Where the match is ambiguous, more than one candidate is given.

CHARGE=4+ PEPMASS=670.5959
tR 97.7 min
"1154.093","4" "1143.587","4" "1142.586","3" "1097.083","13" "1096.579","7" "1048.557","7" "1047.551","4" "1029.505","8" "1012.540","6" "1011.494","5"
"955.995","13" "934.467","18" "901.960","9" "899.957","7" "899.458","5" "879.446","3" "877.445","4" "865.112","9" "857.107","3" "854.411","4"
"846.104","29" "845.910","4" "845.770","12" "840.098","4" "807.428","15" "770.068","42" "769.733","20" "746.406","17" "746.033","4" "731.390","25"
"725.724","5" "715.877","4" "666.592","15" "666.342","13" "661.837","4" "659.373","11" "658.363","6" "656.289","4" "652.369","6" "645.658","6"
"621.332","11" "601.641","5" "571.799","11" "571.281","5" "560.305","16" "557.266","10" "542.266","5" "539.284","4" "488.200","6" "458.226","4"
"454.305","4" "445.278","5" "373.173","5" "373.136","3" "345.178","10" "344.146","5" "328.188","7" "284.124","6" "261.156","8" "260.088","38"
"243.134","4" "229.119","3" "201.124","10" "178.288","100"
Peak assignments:
internal DI-CO: 201.124
internal DI: 229.119
b3: 260.088
y2: 261.156
internal DPA: 284.124
internal DID: 344.146
a4: 345.178
b4: 373.173
y4: 445.278
b5: 488.200
y5: 560.305
b17+++: 601.641
b7: 656.289
y6: 659.373
parent-NH3++++: 666.342
parent-NH3++++ isotope: 666.592
y20+++: 731.390
y7: 746.406
y21+++: 769.733
y21+++ isotope: 770.068
y22+++: 807.428
y23+++: 845.770
y23+++ isotope: 846.104
y8: 877.445
y16++: 899.458
y16++ isotope: 899.957
b17++: 901.960
y9: 934.467
y17++: 955.995
y18++: 1012.540
y10: 1047.551
y20++: 1096.579
y20++ isotope: 1097.083
y21++: 1154.093
Proposed sequence: SGDIDPAIIFHLHDTLGMSVDAINK
Probability correct: 0.99
Competing matches: n/a
Chemical formula: C118H187N31O38S; Calculated monoisotopic mass: 2678.3374 Da; Share of listed intensity explained: 61%; Bond coverage: 15 of 24; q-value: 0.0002; Precursor neutral mass: 2678.354 Da

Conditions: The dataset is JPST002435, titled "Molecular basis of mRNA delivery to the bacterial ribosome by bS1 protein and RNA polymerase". The sample was prepared from Escherichia coli. Sample conditions: fraction: peptide SEC fraction 7. Digestion: trypsin. Fragment spectra were generated by HCD and measured on Orbitrap Fusion Lumos.